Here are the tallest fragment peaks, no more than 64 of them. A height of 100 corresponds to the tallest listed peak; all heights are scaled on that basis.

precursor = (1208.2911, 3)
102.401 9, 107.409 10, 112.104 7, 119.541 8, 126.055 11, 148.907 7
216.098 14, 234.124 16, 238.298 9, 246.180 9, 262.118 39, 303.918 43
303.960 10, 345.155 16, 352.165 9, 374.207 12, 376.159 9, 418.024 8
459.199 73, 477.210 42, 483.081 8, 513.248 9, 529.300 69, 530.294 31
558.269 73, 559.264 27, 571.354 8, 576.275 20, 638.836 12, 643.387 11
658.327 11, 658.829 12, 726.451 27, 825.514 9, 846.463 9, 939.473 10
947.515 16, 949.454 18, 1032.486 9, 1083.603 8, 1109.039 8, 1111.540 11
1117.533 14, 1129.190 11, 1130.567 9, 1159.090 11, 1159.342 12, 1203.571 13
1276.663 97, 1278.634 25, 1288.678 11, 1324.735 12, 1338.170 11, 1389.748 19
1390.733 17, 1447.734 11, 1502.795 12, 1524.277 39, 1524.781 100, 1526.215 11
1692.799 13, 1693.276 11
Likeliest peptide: NFNTVPYIVGINKQEC[Carbamidomethyl]GWLLPTMTGFLPADVK
Assignment confidence: fairly high, 90%
Alternatives: none
Chemical formula: C167H256N40O46S2 | Calculated monoisotopic mass: 3621.8364 Da | Explained intensity: 58% | Species: Mus musculus | Precursor neutral mass: 3621.851 Da
Fragment assignments: 246.180 = y2+, 529.300 = y5+, 846.463 = y8+, 947.515 = y9+, 1276.663 = y12+, 638.836 = y12++, 1389.748 = y13+, 1524.277 = y27++, 262.118 = b2+, 376.159 = b3+, 477.210 = b4+, 576.275 = b5+, 939.473 = b16++, 459.199 = b4-H2O+, 558.269 = b5-H2O+, 1109.039 = b19-NH3++, 234.124 = a2+, 216.098 = internal NT, 374.207 = internal PYI, 530.294 = internal PYIVG, 1524.781 = y27++ isotope

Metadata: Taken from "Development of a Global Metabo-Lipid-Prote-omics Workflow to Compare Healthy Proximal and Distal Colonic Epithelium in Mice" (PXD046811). Biological source: Mus musculus. The enzyme used for digestion was trypsin. These are HCD spectra acquired on Q Exactive HF-X.